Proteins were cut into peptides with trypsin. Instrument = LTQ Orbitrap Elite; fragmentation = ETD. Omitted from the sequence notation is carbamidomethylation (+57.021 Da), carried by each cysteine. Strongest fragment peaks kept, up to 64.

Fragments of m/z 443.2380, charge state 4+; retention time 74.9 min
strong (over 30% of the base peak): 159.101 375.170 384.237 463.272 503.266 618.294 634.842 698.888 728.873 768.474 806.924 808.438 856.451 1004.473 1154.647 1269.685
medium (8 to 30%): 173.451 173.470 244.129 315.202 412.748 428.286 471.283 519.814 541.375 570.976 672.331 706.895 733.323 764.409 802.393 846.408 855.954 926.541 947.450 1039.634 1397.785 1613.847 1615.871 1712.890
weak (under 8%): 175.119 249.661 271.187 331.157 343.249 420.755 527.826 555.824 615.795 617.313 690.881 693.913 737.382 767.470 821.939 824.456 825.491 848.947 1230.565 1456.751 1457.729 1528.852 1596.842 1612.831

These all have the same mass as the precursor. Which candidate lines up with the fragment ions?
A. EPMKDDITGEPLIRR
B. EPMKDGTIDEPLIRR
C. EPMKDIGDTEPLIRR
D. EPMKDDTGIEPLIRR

Candidate A: EPMKDDITGEPLIRR.

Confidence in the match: secure
Fragment assignments: 175.12: y1; 159.10: z1; 315.20: z2; 428.29: z3; 541.38: z4; 271.19: z4++; 767.47: z6; 384.24: z6++; 412.75: z7++; 463.27: z8++; 519.81: z9++; 634.84: z11++; 698.89: z12++; 764.41: z13++; 244.13: c2; 375.17: c3; 503.27: c4; 618.29: c5; 733.32: c6; 846.41: c7; 947.45: c8; 1004.47: c9; 1230.57: c11; 615.80: c11++; 672.33: c12++; 1456.75: c13; 728.87: c13++; 1612.83: c14; 806.92: c14++; 768.47: z6+H; 825.49: z7+H; 926.54: z8+H; 1039.63: z9+H; 1269.69: z11+H; 1397.79: z12+H